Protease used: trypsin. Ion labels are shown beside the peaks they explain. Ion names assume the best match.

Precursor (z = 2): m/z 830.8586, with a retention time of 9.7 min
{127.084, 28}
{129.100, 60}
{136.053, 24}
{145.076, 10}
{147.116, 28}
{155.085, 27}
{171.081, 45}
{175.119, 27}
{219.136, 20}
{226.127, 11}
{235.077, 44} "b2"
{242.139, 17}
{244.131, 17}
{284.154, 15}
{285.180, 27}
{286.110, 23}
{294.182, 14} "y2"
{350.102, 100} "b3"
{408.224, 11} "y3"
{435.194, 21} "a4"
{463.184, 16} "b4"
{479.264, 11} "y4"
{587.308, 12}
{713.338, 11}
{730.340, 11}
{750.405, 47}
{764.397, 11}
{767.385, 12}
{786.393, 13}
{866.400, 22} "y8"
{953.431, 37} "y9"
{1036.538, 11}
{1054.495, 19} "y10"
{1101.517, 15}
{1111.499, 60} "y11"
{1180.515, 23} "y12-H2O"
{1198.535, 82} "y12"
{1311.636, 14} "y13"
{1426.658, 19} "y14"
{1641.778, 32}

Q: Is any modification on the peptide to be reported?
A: Yes, list oxidation on M2.

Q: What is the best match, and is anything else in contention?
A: SM[+15.9949]DLSGTSDGNTANFK
Conf.: confident